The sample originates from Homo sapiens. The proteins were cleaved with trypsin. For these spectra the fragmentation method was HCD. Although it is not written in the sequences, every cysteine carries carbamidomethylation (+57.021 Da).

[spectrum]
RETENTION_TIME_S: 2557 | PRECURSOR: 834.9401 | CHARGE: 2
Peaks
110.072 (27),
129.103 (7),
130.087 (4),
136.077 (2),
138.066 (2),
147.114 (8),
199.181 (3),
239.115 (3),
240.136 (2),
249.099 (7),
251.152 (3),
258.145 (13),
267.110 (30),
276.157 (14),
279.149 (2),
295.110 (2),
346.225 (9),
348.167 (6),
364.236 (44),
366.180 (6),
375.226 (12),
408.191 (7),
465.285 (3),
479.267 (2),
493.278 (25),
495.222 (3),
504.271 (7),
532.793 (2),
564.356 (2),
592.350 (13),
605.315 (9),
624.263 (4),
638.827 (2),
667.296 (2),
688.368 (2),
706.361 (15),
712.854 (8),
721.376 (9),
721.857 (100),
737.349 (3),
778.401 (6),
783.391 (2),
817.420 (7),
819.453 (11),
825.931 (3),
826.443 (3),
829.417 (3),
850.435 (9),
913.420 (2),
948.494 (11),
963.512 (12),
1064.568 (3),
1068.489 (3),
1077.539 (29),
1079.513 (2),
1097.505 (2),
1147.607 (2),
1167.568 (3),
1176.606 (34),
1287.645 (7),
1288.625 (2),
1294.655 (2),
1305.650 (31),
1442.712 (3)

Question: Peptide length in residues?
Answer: The peptide has 14 residues.

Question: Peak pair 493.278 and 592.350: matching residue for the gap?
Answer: Gap 99.072: valine (V), residue mass 99.068.

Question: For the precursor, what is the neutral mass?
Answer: 1667.866 Da = 2 × (m/z − 1.00728).

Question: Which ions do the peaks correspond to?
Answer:
110.072: imm(H)
129.103: y1-H2O+
130.087: y1-NH3+
147.114: y1+
199.181: a2+
239.115: internal HE-CO
249.099: internal HE-H2O
251.152: internal LH
258.145: y2-H2O+
267.110: internal HE
276.157: y2+
346.225: b3-H2O+
348.167: internal HEV-H2O
364.236: b3+
366.180: internal HEV
375.226: y3+
465.285: a4+
479.267: internal LHEV
493.278: b4+
495.222: internal HEVQ(+0.98)
504.271: y4+
532.793: b9++
564.356: a5+
592.350: b5+
605.315: y5+
638.827: b11-H2O++
688.368: b12-H2O++
706.361: y6+
712.854: y12-H2O++
721.857: y12++
778.401: y13++
819.453: y7+
825.931: precursor-H2O++
850.435: b7+
948.494: y8+
963.512: b8+
1064.568: b9+
1077.539: y9+
1147.607: b10-H2O+
1176.606: y10+
1287.645: y11-H2O+
1288.625: y11-NH3+
1294.655: b11+
1305.650: y11+
1442.712: y12+

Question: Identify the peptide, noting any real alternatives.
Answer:
1) LLHEVQ(+0.98)ELTTEVEK 0.99